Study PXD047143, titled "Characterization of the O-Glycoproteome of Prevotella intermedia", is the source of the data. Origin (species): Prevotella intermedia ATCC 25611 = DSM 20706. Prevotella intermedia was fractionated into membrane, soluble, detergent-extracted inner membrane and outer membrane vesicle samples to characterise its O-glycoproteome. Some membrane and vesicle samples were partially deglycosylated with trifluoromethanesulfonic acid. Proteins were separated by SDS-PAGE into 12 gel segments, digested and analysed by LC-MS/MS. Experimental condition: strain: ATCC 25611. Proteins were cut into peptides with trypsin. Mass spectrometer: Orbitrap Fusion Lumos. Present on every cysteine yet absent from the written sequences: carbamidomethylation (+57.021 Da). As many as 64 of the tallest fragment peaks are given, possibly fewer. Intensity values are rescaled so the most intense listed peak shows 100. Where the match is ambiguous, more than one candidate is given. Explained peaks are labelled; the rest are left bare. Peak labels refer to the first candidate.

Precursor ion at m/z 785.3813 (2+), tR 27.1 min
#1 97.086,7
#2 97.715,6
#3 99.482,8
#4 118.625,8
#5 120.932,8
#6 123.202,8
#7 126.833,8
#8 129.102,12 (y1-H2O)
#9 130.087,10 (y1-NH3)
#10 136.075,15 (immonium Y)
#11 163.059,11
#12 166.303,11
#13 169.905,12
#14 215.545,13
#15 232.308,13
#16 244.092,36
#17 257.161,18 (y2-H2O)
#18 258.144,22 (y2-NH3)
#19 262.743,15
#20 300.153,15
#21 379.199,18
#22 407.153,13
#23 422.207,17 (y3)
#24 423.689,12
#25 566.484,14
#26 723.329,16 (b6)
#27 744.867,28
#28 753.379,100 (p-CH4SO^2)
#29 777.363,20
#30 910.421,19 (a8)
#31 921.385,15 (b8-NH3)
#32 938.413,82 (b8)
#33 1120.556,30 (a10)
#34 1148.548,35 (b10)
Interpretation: RGQSMYTNPLM(ox)QK [90%]
Modifications: oxidation on M11; Chemical formula: C65H108N20O21S2; Calculated mass: 1568.7439 Da; Explained intensity: 58%; Order not fixed by the main ion series: R1-Y6, T7-N8, P9-L10, M11-K13